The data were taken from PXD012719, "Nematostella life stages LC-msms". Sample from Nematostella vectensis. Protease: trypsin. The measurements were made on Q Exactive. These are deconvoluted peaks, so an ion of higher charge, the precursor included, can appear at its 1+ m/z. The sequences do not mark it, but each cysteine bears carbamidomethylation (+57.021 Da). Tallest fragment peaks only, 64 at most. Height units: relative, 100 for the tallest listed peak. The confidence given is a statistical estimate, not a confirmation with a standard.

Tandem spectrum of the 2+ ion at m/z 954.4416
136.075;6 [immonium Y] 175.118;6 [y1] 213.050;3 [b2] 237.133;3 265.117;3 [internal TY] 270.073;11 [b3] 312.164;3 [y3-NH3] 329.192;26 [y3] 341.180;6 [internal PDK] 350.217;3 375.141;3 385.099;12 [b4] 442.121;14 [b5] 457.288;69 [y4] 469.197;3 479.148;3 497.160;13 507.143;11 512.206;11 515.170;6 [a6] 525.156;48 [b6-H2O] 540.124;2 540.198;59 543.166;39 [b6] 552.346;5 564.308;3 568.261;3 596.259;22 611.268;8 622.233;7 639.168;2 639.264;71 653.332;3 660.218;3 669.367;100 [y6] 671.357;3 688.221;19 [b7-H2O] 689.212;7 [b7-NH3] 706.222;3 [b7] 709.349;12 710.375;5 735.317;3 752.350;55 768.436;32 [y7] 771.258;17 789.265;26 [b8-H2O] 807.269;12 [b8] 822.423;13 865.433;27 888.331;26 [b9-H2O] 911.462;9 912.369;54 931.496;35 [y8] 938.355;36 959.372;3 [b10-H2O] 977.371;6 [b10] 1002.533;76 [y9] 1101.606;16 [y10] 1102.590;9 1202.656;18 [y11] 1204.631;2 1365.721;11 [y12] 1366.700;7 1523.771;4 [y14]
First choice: DN(-nh3)GDGTYTVAYVPDKPGR
Conf.: medium
Other candidates: -
Measured neutral mass: 1906.869 Da